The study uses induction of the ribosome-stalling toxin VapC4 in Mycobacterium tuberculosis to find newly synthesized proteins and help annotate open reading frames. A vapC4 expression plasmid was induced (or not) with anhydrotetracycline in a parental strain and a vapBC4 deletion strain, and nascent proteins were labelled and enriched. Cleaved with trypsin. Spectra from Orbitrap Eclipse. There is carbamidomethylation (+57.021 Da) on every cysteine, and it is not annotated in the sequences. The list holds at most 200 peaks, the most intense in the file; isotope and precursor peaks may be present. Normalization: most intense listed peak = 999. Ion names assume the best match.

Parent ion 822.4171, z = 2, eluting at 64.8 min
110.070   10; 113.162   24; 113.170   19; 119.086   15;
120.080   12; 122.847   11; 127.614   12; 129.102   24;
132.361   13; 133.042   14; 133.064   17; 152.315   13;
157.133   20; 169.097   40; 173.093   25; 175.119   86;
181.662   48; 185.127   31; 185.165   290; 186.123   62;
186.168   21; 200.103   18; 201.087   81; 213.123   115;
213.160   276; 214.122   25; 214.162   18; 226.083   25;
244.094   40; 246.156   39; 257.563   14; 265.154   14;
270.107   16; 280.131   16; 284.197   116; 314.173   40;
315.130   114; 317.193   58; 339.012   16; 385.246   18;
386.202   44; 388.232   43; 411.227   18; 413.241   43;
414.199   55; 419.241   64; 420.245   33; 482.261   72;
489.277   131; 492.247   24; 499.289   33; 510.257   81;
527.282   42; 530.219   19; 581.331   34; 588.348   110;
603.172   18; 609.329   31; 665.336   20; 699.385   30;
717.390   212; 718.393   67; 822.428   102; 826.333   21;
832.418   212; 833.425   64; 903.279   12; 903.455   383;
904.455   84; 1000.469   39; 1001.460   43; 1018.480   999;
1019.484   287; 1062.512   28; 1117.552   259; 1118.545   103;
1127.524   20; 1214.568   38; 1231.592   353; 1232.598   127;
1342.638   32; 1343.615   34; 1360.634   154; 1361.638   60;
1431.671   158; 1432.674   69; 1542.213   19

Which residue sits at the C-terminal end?
Arginine, symbol R.

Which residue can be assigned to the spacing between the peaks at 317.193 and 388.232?
Peak-to-peak difference 71.039; matches alanine (A), residue mass 71.037.

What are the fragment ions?
| m/z | ion |
|---|---|
| 175.119 | y1 +R |
| 246.156 | y2 +A |
| 317.193 | y3 +A |
| 388.232 | y4 +A |
| 489.277 | y5 +T |
| 588.348 | y6 +V |
| 717.390 | y7 +E |
| 832.418 | y8 +D |
| 903.455 | y9 +A |
| 1018.480 | y10 +D |
| 1117.552 | y11 +V |
| 1231.592 | y12 +N |
| 1360.634 | y13 +E |
| 1431.671 | y14 +A |
| 213.160 | b2 +VL |
| 284.197 | b3 +A |
| 413.241 | b4 +E |
| 527.282 | b5 +N |
| 699.385 | y7-18 |
| 1000.469 | y10-18 |
| 1001.460 | y10-17 |
| 1214.568 | y12-17 |
| 1343.615 | y13-17 |
| 510.257 | b5-17 |
| 609.329 | b6-17 |
| 185.165 | a2 |
| 385.246 | a4 |
| 499.289 | a5 |
| 157.133 | internal LA-28 |
| 173.093 | internal TA |
| 185.127 | internal LA |
| 201.087 | internal AE |
| 226.083 | internal EN-18 |
| 244.094 | internal EN |
| 314.173 | internal LAE |
| 315.130 | internal AEN |
| 414.199 | internal AENV |
| 186.168 | a2 13C |
| 214.162 | b2 13C |
| 718.393 | y7 13C |
| 833.425 | y8 13C |
| 904.455 | y9 13C |
| 1019.484 | y10 13C |
| 1232.598 | y12 13C |
| 1361.638 | y13 13C |
| 1432.674 | y14 13C |

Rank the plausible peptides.
VLAENVDADEVTAAAR (99%)

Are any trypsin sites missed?
None.

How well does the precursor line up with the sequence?
Against the calculated m/z of 822.4154, the error is +2.1 ppm.